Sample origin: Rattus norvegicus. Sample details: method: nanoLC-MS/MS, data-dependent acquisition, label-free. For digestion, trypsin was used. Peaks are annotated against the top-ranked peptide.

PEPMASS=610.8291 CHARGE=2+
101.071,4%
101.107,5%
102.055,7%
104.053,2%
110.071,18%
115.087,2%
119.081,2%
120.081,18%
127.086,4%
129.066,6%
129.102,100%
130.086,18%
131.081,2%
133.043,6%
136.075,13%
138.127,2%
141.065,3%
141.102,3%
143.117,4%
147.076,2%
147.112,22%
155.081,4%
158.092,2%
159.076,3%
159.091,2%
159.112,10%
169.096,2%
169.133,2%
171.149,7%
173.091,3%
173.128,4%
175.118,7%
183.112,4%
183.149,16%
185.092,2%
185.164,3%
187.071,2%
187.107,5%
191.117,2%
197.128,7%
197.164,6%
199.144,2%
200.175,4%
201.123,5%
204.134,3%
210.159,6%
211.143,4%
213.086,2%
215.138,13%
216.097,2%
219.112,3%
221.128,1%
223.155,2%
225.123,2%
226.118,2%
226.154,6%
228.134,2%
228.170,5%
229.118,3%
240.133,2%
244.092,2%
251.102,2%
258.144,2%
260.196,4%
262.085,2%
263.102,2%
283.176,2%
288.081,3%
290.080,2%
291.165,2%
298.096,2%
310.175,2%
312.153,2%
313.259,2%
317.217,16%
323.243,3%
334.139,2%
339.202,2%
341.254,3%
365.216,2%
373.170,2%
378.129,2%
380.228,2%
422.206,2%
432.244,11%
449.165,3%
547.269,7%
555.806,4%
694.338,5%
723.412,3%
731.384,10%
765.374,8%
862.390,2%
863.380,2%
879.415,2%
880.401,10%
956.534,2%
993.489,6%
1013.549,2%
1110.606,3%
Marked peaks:
y1 +K: 147.112
y2 +L: 260.196
y3 +G: 317.217
y4 +D: 432.244
y5 +D: 547.269
y6 +F: 694.338
y7 +A: 765.374
y8 +N[Deamidated]: 880.401
y9 +I: 993.489
b2 +KV: 228.170
b3 +I: 341.254
y1-H2O: 129.102
y1-NH3: 130.086
y8-H2O: 862.390
y8-NH3: 863.380
b2-H2O: 210.159
b2-NH3: 211.143
b3-H2O: 323.243
a1: 101.107
a2: 200.175
a3: 313.259
DDG internal: 288.081
N[Deamidated]AF internal: 334.139
FDD internal: 378.129
N[Deamidated]AFD internal: 449.165
immonium F: 120.081
Putative peptide: KVIN[Deamidated]AFDDGLK
How sure: 0.99
Also possible: none found
Modifications: deamidation on N4
Cleavages seen: 9 of 10
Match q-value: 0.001
Precursor neutral mass: 1219.644 Da
Residues whose order the peaks leave open: K1-V2